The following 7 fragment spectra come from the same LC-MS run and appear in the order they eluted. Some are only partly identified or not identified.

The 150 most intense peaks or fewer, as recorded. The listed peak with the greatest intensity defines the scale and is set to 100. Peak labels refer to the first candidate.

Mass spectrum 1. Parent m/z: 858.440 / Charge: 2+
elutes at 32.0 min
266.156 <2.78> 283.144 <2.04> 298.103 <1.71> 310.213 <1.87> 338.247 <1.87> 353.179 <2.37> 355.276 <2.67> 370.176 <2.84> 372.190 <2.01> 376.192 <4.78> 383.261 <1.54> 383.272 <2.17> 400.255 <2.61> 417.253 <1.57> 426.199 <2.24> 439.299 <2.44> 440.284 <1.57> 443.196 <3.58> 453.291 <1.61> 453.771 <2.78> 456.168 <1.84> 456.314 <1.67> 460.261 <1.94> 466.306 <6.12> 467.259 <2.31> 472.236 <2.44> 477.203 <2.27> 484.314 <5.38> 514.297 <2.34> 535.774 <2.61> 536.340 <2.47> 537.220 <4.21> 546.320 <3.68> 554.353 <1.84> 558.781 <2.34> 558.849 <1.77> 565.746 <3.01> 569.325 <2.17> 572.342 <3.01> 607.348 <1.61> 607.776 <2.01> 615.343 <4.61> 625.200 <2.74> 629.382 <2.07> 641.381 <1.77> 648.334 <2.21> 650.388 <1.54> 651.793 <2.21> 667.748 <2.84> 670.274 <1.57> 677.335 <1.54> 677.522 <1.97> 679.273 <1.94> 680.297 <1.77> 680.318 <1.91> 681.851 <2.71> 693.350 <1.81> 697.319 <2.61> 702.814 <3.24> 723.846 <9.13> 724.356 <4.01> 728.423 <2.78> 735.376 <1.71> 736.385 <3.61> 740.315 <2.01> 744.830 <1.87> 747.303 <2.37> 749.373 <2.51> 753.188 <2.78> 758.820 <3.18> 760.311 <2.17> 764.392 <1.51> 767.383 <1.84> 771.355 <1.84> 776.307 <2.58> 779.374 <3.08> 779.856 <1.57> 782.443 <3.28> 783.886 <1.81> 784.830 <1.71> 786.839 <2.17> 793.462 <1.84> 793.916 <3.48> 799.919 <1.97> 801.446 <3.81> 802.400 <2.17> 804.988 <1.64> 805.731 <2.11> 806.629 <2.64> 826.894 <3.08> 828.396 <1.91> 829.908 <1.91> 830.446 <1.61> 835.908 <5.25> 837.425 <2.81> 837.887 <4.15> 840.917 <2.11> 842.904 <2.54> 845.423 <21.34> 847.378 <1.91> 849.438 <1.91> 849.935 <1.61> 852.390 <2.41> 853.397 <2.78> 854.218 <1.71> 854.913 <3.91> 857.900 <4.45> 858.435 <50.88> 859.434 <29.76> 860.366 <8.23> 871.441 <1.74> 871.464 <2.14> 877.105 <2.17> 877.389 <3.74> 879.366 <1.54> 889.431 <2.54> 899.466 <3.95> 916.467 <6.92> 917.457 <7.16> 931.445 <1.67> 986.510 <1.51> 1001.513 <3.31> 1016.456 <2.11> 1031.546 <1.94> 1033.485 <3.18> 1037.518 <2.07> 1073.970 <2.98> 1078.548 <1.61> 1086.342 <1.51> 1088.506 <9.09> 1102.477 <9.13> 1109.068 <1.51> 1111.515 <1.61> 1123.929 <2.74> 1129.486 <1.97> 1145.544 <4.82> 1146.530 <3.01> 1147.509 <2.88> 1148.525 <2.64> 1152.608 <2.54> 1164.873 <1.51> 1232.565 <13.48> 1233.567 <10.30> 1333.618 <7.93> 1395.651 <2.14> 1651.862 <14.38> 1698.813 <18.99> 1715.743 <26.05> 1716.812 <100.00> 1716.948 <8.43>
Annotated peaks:
383.272,b4
466.306,b5-H2O
484.314,b5
607.776,y13-H2O++
723.846,y15++
764.392,y16-H2O++
828.396,y8-NH3
845.423,y8
849.438,parent-H2O++
849.935,parent-H2O++ isotope
871.464,b10
916.467,y9
1088.506,y11
1145.544,y12
1232.565,y13
1233.567,y13 isotope
1333.618,y14
Best match: IGVLTSGGDAPGM[Oxidation]NAAIR
ID confidence: probable, 90%
Mods: oxidation on M13 | Formula: C71H122N22O25S | Matched intensity: 16%

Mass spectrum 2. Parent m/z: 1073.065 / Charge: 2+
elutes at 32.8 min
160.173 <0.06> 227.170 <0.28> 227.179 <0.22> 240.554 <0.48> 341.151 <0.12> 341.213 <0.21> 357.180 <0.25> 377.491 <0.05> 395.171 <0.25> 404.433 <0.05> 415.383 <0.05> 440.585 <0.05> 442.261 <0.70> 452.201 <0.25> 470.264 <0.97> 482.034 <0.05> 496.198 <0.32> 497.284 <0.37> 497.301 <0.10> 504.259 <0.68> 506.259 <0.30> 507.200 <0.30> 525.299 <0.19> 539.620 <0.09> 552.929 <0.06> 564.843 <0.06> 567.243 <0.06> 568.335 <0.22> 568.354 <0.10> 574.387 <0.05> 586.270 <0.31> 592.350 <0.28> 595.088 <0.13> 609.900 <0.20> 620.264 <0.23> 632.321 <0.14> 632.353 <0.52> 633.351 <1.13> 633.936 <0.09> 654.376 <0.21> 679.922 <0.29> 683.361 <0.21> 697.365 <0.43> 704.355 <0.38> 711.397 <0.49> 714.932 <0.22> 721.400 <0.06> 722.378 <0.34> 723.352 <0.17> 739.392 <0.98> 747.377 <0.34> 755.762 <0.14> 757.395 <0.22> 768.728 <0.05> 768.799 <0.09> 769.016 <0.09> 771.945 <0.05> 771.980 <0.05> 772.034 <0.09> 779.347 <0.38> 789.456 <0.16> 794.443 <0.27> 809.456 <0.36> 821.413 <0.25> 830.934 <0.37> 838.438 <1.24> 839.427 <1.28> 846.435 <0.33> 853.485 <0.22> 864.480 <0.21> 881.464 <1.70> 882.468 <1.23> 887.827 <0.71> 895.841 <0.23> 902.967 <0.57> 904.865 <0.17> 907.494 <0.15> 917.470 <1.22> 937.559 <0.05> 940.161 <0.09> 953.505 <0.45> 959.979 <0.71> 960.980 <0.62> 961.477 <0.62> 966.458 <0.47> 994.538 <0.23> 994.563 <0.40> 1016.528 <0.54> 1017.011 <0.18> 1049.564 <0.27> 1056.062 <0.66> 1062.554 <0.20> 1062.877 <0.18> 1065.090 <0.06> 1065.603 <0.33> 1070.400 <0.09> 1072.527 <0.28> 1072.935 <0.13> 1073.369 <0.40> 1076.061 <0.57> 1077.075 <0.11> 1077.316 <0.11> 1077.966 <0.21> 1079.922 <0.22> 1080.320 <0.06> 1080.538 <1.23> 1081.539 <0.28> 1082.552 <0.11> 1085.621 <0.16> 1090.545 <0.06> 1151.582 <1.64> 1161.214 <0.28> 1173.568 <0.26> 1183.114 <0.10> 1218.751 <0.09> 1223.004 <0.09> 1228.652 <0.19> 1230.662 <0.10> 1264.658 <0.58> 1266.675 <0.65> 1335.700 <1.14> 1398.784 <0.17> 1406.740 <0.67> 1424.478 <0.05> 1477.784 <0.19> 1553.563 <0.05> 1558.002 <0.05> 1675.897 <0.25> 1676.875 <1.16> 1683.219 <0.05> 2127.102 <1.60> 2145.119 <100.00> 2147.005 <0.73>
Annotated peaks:
227.170,b2
341.213,b3
442.261,a4
470.264,b4
504.259,y5
632.353,y6
711.397,a7
722.378,b7-NH3
739.392,b7
747.377,y7
838.438,y17++
881.464,b9
882.468,b9 isotope
902.967,y18++
917.470,y9
959.979,y19++
994.563,b10
1016.528,y20++
1065.603,b11
1080.538,y10
1081.539,y10 isotope
1082.552,y10 2nd isotope
1151.582,y11
1228.652,b12
1264.658,y12
1335.700,y13
1406.740,y14
1477.784,y15
1675.897,y17
2145.119,parent
Best match: IINEPTAAALAYGLDKGTGNR
ID confidence: probable, 90%
Mods: none | Formula: C93H153N27O31 | Matched intensity: 82%

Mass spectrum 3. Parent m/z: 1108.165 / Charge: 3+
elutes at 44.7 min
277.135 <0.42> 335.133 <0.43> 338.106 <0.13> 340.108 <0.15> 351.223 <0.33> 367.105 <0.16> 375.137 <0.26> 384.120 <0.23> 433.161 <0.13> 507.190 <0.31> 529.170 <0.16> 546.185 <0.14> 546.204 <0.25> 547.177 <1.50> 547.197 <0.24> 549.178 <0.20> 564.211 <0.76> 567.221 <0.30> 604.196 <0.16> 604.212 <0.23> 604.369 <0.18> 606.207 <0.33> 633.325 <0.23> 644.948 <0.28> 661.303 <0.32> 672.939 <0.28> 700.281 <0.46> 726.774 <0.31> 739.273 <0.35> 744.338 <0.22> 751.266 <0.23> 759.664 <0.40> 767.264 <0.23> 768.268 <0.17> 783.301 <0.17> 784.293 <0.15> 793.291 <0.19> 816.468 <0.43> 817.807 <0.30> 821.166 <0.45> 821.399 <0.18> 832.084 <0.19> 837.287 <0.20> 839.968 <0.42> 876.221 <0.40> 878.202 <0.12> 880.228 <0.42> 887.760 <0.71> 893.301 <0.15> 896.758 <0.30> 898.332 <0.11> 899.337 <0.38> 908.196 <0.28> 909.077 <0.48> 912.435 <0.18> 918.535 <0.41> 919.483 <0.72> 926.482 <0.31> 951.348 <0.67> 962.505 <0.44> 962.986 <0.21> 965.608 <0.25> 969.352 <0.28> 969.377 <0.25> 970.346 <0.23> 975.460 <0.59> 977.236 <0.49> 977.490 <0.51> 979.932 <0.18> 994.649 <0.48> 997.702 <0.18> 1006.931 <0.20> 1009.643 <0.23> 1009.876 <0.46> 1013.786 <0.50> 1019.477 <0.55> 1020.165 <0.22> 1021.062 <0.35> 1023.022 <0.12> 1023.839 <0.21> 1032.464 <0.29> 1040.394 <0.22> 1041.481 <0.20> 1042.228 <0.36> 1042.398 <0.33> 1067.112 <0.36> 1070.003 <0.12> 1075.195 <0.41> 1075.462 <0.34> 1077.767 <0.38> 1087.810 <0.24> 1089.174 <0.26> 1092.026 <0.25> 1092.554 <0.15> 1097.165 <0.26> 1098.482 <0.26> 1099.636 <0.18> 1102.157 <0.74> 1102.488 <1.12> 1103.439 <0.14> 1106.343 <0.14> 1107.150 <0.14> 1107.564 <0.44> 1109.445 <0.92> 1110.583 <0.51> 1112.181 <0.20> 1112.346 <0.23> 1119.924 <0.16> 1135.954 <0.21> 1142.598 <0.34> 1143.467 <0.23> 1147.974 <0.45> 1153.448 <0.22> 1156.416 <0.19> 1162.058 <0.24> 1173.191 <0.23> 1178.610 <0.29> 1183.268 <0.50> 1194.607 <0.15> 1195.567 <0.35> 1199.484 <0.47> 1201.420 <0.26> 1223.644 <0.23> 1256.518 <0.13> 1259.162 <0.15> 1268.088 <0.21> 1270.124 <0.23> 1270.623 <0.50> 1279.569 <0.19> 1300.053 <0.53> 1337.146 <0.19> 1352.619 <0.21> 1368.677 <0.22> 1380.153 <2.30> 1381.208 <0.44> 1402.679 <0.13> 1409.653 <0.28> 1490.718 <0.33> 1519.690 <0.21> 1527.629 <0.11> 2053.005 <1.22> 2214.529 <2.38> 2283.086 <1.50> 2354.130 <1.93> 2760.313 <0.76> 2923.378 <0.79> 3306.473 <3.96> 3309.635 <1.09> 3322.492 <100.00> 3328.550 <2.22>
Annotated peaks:
351.223,y6++
384.120,b5-NH3
546.185,b6-H2O
547.177,b6-NH3
564.211,b6
604.196,b7-NH3
604.369,y5
767.264,b8-NH3
768.268,b8-NH3 isotope
784.293,b8
816.468,y7
898.332,b9
951.348,b10-H2O
962.505,y17++
969.377,b10
1040.394,b11
1099.636,y10
1102.157,parent-H2O+++
1102.488,parent-H2O+++ isotope
1270.124,y23++
1270.623,y23++ isotope
1380.153,y25++
2053.005,y18
2283.086,y20
2354.130,y21
3322.492,parent
Best match: GGDGNYGYNAATEEYGNMIDMGILDPTKVTR
ID confidence: uncertain, 60%

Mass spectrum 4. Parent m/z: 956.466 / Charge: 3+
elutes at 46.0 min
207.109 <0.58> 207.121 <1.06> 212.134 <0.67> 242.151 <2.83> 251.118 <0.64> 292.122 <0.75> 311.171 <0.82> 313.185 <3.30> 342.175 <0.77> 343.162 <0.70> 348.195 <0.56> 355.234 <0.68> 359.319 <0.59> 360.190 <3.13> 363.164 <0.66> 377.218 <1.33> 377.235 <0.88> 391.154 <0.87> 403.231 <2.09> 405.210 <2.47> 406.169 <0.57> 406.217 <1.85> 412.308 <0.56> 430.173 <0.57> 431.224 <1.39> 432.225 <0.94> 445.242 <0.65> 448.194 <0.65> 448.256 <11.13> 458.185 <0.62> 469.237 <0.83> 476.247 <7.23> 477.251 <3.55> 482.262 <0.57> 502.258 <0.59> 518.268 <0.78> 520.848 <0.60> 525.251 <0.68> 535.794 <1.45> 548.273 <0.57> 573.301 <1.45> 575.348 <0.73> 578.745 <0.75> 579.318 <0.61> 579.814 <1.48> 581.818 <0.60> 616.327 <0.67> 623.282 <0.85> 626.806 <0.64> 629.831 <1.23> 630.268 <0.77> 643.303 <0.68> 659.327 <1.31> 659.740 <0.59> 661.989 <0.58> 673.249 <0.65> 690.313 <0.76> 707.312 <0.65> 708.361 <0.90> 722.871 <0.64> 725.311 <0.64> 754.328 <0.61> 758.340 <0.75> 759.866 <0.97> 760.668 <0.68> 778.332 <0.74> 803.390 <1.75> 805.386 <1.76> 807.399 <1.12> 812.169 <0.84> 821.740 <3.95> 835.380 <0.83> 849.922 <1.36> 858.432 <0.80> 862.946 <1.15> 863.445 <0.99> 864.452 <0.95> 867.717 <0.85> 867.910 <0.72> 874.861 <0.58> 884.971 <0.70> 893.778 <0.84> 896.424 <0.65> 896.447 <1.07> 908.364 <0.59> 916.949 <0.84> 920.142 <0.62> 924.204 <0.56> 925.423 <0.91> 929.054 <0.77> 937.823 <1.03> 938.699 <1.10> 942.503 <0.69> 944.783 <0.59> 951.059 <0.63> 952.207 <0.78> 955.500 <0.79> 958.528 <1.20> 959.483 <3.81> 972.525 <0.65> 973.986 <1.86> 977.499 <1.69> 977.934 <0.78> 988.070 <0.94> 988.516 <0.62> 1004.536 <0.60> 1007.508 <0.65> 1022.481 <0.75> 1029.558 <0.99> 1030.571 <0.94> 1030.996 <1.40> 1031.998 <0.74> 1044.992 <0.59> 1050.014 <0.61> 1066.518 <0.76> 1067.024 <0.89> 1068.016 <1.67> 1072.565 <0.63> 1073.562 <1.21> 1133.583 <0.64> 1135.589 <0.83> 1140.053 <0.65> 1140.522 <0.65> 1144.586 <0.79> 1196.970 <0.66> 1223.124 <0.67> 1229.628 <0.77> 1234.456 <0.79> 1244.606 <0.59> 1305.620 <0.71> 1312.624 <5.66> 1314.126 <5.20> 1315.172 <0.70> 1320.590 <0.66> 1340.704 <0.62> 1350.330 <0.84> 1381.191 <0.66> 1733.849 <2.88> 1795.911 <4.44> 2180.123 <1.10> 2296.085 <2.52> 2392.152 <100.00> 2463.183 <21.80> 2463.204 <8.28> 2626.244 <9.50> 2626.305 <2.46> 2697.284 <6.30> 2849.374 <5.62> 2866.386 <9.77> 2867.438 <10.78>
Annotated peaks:
242.151,b3
377.218,a4
405.210,b4
448.256,a5
476.247,b5
477.251,b5 isotope
535.794,y9++
573.301,b6
579.318,y10++
629.831,y11++
807.399,b8
916.949,y15++
1022.481,y17-NH3++
1030.996,y17++
1066.518,y18++
1067.024,y18++ isotope
2392.152,y20
2463.204,y21
2626.244,y22
2697.284,y23
Best match: GLAYAPYADLVWC[Carbamidomethyl]ETSTPDLELARR
ID confidence: probable, 90%
Mods: carbamidomethylation on C13 | Formula: C128H195N33O40S | Matched intensity: 47%
Likely also present: M[Oxidation]KDDAIIILDPVNQDVITDGLNNGIR (3+, m/z 956.82): b6 690.313, b7 803.390, y8 858.432, y9 959.483, b9 1029.558, y10 1072.565, b10 1144.586, b12 1340.704

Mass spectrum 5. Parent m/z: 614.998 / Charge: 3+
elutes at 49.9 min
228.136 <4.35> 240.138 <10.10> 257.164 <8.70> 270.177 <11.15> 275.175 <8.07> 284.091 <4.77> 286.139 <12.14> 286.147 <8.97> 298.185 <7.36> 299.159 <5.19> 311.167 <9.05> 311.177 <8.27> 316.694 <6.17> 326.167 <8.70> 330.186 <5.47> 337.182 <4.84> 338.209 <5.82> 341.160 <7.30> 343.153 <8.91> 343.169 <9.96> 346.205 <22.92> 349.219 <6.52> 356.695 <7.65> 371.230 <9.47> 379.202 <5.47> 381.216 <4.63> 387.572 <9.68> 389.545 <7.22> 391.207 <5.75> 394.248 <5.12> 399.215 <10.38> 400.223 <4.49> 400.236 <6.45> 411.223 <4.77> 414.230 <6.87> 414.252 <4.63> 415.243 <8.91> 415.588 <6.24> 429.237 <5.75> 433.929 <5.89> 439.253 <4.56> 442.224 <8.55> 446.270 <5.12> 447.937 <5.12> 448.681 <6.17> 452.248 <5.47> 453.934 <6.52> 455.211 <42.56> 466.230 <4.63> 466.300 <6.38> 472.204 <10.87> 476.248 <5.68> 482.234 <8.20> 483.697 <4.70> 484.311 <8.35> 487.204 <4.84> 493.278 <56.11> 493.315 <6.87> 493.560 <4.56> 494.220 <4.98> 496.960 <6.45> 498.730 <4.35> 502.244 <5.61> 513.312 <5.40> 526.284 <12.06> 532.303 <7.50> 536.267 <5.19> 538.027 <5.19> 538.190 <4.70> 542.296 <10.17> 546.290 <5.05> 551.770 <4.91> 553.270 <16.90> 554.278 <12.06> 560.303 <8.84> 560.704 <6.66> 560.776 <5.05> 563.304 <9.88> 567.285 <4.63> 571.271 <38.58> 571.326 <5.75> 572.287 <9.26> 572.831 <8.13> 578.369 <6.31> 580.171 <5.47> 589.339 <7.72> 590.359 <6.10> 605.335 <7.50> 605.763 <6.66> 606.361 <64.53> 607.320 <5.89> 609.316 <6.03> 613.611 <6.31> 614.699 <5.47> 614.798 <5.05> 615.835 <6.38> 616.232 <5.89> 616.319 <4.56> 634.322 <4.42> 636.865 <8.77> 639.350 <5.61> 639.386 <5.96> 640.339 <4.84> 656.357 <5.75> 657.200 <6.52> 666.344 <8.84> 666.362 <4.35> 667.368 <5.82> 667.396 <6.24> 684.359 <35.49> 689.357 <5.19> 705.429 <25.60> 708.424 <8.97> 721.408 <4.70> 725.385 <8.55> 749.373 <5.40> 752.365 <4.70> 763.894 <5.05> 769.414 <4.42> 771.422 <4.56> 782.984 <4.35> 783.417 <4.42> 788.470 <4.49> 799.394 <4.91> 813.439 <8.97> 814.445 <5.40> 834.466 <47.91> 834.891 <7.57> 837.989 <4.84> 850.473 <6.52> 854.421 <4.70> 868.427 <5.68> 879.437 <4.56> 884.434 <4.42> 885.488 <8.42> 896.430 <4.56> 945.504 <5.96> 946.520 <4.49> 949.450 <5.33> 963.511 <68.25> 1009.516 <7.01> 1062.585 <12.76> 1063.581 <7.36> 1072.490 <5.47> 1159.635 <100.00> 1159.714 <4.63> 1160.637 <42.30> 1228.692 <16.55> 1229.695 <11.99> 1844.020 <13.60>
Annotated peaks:
275.175,y2
286.139,b3
346.205,y3
439.253,int VEIP
442.224,b5
455.211,int PVEE
476.248,y4-NH3
493.278,y4
553.270,b6-H2O
554.278,int PVEEV
571.271,b6
571.326,y10-H2O++
589.339,y5-NH3
606.361,y5
609.316,parent-NH3+++
636.865,y11++
656.357,a7
666.344,b7-H2O
667.368,int PVEEVI
684.359,b7
705.429,y6
834.466,y7
945.504,y8-H2O
963.511,y8
1009.516,b10
1062.585,y9
1063.581,y9 isotope
1159.635,y10
1160.637,y10 isotope
Best match: GDLGVEIPVEEVIFAQK
ID confidence: secure, 99%
Mods: none | Formula: C84H135N19O27 | Matched intensity: 47%

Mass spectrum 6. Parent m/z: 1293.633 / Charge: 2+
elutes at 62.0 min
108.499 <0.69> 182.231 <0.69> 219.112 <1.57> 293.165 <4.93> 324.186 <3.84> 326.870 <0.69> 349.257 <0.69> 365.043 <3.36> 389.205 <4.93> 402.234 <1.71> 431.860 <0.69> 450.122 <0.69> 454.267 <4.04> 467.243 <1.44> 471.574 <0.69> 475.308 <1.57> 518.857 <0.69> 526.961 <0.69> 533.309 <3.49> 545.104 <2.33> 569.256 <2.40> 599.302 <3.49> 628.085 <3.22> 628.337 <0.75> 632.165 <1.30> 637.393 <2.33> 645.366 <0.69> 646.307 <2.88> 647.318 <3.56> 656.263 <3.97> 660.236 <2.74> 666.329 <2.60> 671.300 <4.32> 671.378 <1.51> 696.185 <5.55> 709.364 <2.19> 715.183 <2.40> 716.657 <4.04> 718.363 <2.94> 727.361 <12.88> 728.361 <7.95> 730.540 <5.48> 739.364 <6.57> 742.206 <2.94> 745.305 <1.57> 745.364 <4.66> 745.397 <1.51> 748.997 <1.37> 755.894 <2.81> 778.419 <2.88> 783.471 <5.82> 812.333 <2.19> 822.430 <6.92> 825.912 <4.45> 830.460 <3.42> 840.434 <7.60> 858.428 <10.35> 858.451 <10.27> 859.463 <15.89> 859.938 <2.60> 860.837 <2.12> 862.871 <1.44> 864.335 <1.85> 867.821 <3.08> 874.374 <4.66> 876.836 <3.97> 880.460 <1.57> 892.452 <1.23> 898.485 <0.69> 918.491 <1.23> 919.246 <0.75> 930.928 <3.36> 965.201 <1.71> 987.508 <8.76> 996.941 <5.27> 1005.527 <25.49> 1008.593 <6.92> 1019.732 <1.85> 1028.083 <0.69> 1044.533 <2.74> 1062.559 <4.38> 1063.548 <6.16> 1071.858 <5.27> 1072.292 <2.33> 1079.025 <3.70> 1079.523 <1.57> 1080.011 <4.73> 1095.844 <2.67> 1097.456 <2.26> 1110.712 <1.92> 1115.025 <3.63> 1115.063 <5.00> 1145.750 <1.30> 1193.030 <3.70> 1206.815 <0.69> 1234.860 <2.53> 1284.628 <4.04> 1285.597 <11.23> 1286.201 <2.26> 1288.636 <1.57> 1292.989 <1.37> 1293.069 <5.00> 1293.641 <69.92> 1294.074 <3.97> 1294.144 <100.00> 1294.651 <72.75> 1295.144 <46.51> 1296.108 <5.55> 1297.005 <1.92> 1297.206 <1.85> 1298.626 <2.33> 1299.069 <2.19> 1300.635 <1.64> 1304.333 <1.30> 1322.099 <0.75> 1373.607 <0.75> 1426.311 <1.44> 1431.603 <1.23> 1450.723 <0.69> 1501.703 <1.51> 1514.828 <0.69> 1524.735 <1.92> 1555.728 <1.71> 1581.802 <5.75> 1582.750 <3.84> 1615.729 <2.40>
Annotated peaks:
646.307,b7
647.318,y5-H2O
727.361,b8-H2O
728.361,b8-H2O isotope
745.364,b8
778.419,y6
830.460,a9
840.434,b9-H2O
858.451,b9
987.508,b10-H2O
1005.527,b10
1044.533,b11-H2O
1062.559,b11
1079.025,y18++
1079.523,y18++ isotope
1284.628,parent-H2O++
1288.636,b13
1293.641,parent++
1294.144,parent++ isotope
1294.651,parent++ 2nd isotope
1295.144,parent++ 3rd isotope
1298.626,y10
1524.735,y12
Best match: STGIADTVLFGPEPEFFLFDDIR
ID confidence: probable, 90%
Mods: none | Formula: C121H176N26O37 | Matched intensity: 57%

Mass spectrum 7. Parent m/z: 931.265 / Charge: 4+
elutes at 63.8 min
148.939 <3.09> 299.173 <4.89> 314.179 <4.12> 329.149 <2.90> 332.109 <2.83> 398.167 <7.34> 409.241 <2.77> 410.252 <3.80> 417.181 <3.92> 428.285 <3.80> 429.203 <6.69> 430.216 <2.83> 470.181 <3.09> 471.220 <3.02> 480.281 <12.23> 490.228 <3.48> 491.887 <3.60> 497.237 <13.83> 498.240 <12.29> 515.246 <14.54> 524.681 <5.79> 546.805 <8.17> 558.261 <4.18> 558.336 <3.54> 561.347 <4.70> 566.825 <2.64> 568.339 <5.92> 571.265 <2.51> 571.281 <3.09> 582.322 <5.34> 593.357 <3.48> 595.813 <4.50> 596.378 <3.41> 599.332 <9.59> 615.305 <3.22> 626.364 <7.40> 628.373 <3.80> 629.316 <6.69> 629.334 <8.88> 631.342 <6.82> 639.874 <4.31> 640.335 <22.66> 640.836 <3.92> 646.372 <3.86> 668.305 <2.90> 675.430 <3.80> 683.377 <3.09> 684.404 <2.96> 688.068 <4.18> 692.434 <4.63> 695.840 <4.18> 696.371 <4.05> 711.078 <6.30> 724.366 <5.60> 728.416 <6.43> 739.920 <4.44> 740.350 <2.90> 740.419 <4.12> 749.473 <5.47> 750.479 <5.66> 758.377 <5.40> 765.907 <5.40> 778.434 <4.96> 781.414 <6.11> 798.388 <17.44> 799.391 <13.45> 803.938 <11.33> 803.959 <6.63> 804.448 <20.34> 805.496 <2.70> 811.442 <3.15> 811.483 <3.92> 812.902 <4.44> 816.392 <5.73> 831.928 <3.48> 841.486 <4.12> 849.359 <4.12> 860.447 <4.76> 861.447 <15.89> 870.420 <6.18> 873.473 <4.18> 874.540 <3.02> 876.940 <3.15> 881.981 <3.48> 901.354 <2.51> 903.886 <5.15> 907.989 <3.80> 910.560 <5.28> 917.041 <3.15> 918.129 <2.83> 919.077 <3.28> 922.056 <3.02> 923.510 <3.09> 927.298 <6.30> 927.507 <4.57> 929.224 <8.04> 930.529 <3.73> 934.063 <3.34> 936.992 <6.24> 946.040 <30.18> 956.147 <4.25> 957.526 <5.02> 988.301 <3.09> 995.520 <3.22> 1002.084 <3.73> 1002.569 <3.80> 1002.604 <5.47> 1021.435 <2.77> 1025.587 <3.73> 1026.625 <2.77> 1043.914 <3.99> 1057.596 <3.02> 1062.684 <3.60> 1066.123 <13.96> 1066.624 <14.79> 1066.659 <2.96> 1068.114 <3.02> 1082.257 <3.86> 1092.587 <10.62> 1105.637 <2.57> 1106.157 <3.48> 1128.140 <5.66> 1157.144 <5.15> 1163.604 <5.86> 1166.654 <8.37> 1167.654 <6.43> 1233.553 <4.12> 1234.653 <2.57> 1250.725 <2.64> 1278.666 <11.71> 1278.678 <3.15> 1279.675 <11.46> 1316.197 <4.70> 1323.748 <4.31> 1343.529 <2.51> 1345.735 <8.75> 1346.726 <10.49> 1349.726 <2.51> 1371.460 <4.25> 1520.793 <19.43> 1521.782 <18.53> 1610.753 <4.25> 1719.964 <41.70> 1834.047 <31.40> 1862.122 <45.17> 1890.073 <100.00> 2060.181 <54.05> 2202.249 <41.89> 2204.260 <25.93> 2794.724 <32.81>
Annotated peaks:
299.173,int AGIG
409.241,b4
480.281,b5
546.805,b10++
561.347,y10++
582.322,b11++
593.357,b6
683.377,y12++
684.404,y6
696.371,b13++
711.078,y20+++
739.920,y13++
740.419,y13++ isotope
749.473,b7
803.959,y14++
831.928,b16++
860.447,b17++
907.989,b18-H2O++
917.041,y16++
936.992,b19-NH3++
1002.084,y18++
1043.914,y29+++
1057.596,y20-NH3++
1066.123,y20++
1066.624,y20++ isotope
1092.587,b10
1157.144,y22-H2O++
1166.654,y33+++
1250.725,y11
1278.666,b12
1279.675,b12 isotope
1349.726,b26++
1520.793,b14
1719.964,y15
1890.073,y17
2060.181,y19
2202.249,y21
Best match: [Gln->pyro-Glu]-QIALALRDEVADLEAAGIGIIQIDEPALREGLPLR
ID confidence: secure, 99%
Mods: cyclisation to pyroglutamate on the N-terminus | Formula: C165H277N45O52 | Matched intensity: 37%

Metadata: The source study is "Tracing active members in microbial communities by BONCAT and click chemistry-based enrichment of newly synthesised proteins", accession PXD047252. Species listed for the study: Saccharomyces cerevisiae and Escherichia coli str. K-12 substr. W3110. Recorded for this sample: extract: newly synthesised protein eluate (amino acid-blocked streptavidin beads). The proteins were cleaved with trypsin. The mass spectrometer was Bruker Daltonics timsTOF series.